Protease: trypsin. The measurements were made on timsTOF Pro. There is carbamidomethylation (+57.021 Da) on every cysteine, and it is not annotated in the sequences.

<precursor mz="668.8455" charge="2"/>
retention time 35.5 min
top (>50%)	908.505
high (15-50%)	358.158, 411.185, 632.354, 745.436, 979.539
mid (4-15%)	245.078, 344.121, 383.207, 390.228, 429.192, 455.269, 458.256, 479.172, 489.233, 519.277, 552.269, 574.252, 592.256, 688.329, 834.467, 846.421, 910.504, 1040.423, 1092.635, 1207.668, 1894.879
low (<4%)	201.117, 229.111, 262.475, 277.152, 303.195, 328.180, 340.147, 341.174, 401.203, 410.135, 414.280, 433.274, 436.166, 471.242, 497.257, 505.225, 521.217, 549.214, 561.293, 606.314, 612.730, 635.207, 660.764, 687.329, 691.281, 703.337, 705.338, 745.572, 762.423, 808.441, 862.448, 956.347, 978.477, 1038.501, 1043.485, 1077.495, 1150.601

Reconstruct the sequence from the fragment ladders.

In neutral form, the 2+ precursor at m/z 668.8455 has a mass of 1335.676 Da.

y-ion series, C-terminus onward, starting at 19.018 (water plus a proton):
y? 303.195: +284.177 = tentatively K + R, or Q + R, order unknown
y? 390.228: +87.033 = S
y? 519.277: +129.049 = E
y? 632.354: +113.077 = L/I
y? 745.436: +113.082 = L/I
y? 908.505: +163.069 = Y
y? 979.539: +71.034 = A
y? 1092.635: +113.096 = L/I
y? 1207.668: +115.033 = D
Final y -> MH+: 129.02 = E

Here is the b series, read from the N-terminus and starting from a proton (1.007):
b2 245.078: +244.071 = tentatively D + E, or M(+15.99) + P, order unknown
b3 358.158: +113.080 = L/I
b4 429.192: +71.034 = A
b5 592.256: +163.064 = Y
b6 705.338: +113.082 = L/I

What the steps support is EDLAYLLES<284.177>; they leave the rest open. I and L are not distinguished.

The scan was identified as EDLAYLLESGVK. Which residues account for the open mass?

- GVK: calculated 284.185, observed 284.177
Calculated mass 1335.692 Da; observed 1335.676 Da.

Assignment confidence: 0.99
Explained peaks:
- b2, 245.078
- internal YL, 277.152
- y3, 303.195
- b3-H2O, 340.147
- b3, 358.158
- y4, 390.228
- a4, 401.203
- b4-H2O, 411.185
- b4, 429.192
- y5, 519.277
- b5-H2O, 574.252
- b5, 592.256
- y6, 632.354
- b6-H2O, 687.329
- b6, 705.338
- y7, 745.436
- y8, 908.505
- y9, 979.539
- y10, 1092.635
- y11, 1207.668